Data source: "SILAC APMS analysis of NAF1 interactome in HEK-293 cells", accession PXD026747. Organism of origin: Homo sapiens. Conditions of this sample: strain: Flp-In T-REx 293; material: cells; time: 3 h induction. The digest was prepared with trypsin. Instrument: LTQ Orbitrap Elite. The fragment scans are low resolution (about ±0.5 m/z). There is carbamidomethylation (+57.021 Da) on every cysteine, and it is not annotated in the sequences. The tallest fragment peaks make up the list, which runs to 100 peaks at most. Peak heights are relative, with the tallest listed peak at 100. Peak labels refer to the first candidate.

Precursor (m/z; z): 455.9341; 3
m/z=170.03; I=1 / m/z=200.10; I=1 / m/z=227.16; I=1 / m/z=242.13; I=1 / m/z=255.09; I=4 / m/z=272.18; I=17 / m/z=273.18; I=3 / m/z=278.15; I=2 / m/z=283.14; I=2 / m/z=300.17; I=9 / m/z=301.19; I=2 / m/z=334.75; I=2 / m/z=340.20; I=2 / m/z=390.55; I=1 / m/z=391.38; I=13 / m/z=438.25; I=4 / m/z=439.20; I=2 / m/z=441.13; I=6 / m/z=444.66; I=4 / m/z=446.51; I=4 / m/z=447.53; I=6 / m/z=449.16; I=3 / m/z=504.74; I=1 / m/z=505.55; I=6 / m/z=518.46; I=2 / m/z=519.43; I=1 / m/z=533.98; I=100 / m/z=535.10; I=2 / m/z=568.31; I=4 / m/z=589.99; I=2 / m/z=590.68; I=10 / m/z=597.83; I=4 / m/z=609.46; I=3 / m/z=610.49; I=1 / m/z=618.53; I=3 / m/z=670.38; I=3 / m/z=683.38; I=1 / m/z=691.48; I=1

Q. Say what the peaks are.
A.
a2	272.18
b2	300.17
y6++	334.75
y7++	391.38
y9++	505.55
y10++	533.98
y11++	590.68

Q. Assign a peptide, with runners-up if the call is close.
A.
1. WIGLDLSNGK(+4.03)PR(+6.02) (99%)

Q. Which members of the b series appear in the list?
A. b2.

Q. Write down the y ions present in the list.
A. y6, y7, y9, y10 and y11.

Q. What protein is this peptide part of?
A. T-complex protein 1 subunit alpha (TCP1, P17987), residues 485 to 496.

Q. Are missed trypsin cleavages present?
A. None present.